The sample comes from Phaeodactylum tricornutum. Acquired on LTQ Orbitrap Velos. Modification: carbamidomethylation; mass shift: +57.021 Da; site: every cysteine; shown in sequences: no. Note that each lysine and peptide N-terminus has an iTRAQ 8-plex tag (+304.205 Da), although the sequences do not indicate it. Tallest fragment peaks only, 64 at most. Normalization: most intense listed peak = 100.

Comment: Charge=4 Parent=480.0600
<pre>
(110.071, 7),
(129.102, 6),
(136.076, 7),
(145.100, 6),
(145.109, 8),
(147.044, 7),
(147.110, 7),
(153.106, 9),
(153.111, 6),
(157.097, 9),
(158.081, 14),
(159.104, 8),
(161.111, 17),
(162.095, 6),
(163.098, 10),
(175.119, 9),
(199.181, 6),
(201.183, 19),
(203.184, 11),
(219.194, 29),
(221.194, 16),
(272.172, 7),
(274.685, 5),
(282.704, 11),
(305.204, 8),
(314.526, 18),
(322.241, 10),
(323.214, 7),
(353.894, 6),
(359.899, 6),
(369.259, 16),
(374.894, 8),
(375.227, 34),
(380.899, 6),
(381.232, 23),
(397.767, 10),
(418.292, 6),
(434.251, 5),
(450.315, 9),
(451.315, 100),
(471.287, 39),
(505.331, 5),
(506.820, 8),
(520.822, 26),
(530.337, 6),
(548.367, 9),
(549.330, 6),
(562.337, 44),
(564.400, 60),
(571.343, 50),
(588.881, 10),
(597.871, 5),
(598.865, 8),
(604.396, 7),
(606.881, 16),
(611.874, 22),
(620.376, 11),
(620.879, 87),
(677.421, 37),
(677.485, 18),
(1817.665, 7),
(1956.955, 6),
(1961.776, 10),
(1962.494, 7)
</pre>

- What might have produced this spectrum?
  KGM(ox)VTVLLK (0.99)

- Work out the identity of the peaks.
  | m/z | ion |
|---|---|
| 282.704 | y2²⁺ |
| 369.259 | b1²⁺ |
| 397.767 | b2²⁺ |
| 451.315 | y1 |
| 471.287 | b3²⁺ |
| 520.822 | b4²⁺ |
| 564.400 | y2 |
| 571.343 | b5²⁺ |
| 611.874 | b6-H2O²⁺ |
| 620.879 | b6²⁺ |
| 677.421 | b7²⁺ |
| 677.485 | y3 |